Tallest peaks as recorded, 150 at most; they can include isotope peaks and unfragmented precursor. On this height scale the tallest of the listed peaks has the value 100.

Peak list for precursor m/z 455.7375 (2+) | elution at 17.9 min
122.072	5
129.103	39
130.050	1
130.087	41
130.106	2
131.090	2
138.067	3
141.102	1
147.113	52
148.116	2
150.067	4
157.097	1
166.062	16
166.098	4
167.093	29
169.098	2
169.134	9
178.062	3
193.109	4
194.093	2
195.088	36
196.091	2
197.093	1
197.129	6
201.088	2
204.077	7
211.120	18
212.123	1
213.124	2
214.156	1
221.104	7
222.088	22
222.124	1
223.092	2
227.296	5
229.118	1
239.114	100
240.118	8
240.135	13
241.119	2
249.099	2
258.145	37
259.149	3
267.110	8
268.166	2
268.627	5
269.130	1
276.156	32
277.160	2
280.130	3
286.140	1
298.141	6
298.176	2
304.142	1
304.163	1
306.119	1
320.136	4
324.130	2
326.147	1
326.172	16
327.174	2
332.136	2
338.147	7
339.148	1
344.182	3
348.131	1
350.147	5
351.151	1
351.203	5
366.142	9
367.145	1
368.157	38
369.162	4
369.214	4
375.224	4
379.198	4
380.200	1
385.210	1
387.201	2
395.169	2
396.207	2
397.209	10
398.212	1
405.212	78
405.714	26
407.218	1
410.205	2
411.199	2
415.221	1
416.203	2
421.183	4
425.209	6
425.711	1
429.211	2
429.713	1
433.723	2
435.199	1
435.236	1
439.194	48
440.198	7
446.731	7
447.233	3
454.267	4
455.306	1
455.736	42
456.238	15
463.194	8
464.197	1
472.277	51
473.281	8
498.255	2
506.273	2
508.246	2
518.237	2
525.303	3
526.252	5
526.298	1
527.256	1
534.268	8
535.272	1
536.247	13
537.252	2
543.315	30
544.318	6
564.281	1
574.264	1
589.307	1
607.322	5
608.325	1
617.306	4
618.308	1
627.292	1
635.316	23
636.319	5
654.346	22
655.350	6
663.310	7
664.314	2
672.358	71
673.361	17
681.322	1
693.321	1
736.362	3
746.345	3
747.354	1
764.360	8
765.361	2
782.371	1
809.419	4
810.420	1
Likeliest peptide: THEAPVEK [0.90]
Precursor error: +5.3 ppm | Share of listed intensity explained: 79% | Cleavages seen: 7 of 7 | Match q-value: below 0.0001 | Order not shown by the fragments: none
Assigned peaks:
* 147.11 = y1
* 276.16 = y2
* 375.22 = y3
* 472.28 = y4
* 543.32 = y5
* 672.36 = y6
* 809.42 = y7
* 405.21 = y7^2
* 239.11 = b2
* 368.16 = b3
* 439.19 = b4
* 536.25 = b5
* 268.63 = b5^2
* 635.32 = b6
* 764.36 = b7
* 129.10 = y1-H2O
* 130.09 = y1-NH3
* 258.15 = y2-H2O
* 454.27 = y4-H2O
* 525.30 = y5-H2O
* 654.35 = y6-H2O
* 396.21 = y7-H2O^2
* 221.10 = b2-H2O
* 350.15 = b3-H2O
* 421.18 = b4-H2O
* 518.24 = b5-H2O
* 617.31 = b6-H2O
* 746.35 = b7-H2O
* 211.12 = a2
* 411.20 = a4
* 607.32 = a6
* 736.36 = a7
* 446.73 = precursor-H2O^2
* 455.74 = precursor^2
* 141.10 = AP-CO internal
* 169.10 = AP internal
* 169.13 = PV-CO internal
* 197.13 = PV internal
* 201.09 = EA internal
* 229.12 = VE internal
* 249.10 = HE-H2O internal
* 267.11 = HE internal
* 268.17 = APV internal
* 280.13 = EAP-H2O internal
* 298.14 = EAP internal
* 320.14 = HEA-H2O internal
* 326.17 = PVE internal
* 338.15 = HEA internal
* 397.21 = EAPV internal
* 435.20 = HEAP internal
* 130.11 = y1-H2O 13C
* 131.09 = y1-NH3 13C
* 148.12 = y1 13C
* 212.12 = a2 13C
* 240.12 = b2 13C
* 241.12 = b2 13C2
* 259.15 = y2-H2O 13C
* 269.13 = b5^2 13C
* 277.16 = y2 13C
* 327.17 = PVE internal 13C
* 339.15 = HEA internal 13C
* 351.15 = b3-H2O 13C
* 369.16 = b3 13C
* 398.21 = EAPV internal 13C
* 405.71 = y7^2 13C
* 440.20 = b4 13C
* 447.23 = precursor-H2O^2 13C
* 456.24 = precursor^2 13C
* 473.28 = y4 13C
* 537.25 = b5 13C
* 544.32 = y5 13C
* 608.33 = a6 13C
* 618.31 = b6-H2O 13C
* 636.32 = b6 13C
* 655.35 = y6-H2O 13C
* 673.36 = y6 13C
* 747.35 = b7-H2O 13C
* 765.36 = b7 13C
* 810.42 = y7 13C

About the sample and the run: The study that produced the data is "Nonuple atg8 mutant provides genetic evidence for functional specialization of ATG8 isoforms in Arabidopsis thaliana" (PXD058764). Species: Arabidopsis thaliana. Experimental condition: strain: Col-0; material: seedlings, 7-day-old; extract: streptavidin pull-down of biotinylated proteins, on-bead trypsin digest. Digest: trypsin. Recorded with HCD fragmentation (instrument: Orbitrap Exploris 480).